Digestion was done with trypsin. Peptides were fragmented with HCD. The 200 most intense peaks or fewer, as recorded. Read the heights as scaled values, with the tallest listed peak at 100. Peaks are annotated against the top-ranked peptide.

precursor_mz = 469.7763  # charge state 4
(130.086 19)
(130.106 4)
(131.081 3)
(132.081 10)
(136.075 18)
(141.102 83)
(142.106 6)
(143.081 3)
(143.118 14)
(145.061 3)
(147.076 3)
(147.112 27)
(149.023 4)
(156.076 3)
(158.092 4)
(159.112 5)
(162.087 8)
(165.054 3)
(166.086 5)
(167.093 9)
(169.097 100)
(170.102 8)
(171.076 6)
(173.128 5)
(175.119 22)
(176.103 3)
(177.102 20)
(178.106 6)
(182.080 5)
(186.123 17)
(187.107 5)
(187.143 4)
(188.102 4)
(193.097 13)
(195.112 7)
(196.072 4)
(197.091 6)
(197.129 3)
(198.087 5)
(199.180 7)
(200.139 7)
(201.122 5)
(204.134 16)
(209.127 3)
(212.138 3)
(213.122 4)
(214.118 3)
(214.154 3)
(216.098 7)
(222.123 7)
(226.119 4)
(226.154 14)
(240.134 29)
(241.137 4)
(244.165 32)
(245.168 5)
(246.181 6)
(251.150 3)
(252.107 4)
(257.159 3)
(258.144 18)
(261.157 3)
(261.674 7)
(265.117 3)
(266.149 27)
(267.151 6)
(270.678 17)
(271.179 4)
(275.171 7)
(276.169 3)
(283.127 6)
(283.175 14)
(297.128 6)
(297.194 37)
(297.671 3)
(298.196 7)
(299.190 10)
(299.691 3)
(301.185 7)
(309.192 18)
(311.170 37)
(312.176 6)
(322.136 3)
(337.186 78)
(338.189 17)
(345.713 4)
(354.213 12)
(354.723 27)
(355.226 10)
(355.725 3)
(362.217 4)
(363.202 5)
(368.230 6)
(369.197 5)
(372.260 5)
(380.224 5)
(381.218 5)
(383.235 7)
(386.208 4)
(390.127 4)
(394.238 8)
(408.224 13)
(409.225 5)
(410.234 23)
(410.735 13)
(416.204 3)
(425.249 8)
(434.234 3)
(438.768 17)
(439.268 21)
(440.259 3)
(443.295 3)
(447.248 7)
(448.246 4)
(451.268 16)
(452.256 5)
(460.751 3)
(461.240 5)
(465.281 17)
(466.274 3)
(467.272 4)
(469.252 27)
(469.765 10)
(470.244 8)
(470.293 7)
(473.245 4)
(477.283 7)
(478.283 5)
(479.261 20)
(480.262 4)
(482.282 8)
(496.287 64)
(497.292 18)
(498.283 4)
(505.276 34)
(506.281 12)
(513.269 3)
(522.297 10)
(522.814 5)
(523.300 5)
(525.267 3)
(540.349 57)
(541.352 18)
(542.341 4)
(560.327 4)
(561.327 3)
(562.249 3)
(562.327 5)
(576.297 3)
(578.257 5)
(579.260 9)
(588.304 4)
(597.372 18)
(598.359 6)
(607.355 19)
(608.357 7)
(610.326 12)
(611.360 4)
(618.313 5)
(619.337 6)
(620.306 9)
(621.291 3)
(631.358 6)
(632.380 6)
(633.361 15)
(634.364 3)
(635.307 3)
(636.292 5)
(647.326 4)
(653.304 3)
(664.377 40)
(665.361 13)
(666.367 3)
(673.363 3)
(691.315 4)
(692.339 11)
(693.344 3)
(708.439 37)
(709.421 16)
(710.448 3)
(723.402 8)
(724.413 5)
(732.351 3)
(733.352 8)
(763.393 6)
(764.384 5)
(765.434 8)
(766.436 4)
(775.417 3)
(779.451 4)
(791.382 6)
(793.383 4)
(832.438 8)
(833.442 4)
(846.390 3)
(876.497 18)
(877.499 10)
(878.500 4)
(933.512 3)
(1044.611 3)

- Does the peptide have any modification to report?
  Yes. To be listed: carbamidomethylation on the N-terminus.

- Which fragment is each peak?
  - 130.09: y1-17
- 143.08: int. AA
- 147.11: y1
- 169.10: b3-17^2
- 186.12: b1
- 200.14: int. AK
- 214.12: int. AAA
- 226.15: y2-18
- 240.13: b5-17^2
- 244.17: y2
- 245.17: y2 M+1
- 266.15: b2-17
- 267.15: b2-17 M+1
- 270.68: y5^2
- 271.18: y5^2 M+1
- 283.18: b2
- 297.19: int. PAK
- 298.20: int. PAK M+1
- 311.17: int. PAAA
- 312.18: int. PAAA M+1
- 337.19: b3-17
- 338.19: b3-17 M+1
- 354.21: b3
- 354.72: y7^2
- 355.23: y7^2 M+1
- 355.73: y7^2 M+2
- 368.23: int. APAK
- 372.26: y3
- 381.22: b8^2
- 408.22: b4-17
- 409.23: b4-17 M+1
- 425.25: b4
- 438.77: y9^2
- 443.30: y4
- 465.28: int. PAPAK
- 479.26: b5-17
- 480.26: b5-17 M+1
- 496.29: b5
- 497.29: b5 M+1
- 505.28: int. PAPAPA
- 506.28: int. PAPAPA M+1
- 522.81: y11^2
- 540.35: y5
- 541.35: y5 M+1
- 664.38: b7
- 708.44: y7
- 1044.61: y11

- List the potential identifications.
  {"[Carbamidomethyl]-KPAAAPAPAPAPAPAPAKPK": 0.85, "something else": 0.15}

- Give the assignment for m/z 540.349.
  m/z 540.349 is due to y5, that is, the last 5 residues (PAKPK), charge 1+.

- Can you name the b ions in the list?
  b1, b2, b3, b4, b5, b7 and b8.

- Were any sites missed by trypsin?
  No missed cleavages.